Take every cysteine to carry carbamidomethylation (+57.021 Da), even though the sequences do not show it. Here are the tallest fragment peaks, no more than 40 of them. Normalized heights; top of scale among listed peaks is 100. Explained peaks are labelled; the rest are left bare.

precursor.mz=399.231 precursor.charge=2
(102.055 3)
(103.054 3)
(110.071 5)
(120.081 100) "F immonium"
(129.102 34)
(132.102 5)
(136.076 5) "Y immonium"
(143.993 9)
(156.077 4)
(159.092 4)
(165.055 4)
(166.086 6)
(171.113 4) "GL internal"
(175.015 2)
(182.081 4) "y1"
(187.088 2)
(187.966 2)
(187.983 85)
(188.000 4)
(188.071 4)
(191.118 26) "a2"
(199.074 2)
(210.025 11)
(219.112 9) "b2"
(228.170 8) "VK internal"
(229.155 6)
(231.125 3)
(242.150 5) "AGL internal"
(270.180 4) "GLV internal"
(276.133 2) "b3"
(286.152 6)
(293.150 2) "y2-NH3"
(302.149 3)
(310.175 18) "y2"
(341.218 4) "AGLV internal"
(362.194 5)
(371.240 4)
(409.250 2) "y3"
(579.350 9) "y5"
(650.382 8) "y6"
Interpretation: FAGLVKY, probability 99%
Formula: C40H60N8O9
Calculated mass: 796.4483 Da
Intensity explained: 49%
Cleavages seen: 6 of 6
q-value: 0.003
Residues whose order the peaks leave open: none

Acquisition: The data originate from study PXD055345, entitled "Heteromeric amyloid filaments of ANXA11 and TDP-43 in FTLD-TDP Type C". Sample origin: Homo sapiens. Recorded for this sample: material: prefrontal cortex, sarkosyl-insoluble filament extract; clinical group: FTLD-TDP type C; extract: sarkosyl-insoluble, chymotrypsin digest; fraction: 1. enzyme=chymotrypsin. Peptides were fragmented with HCD and the spectra were recorded on Q Exactive Plus.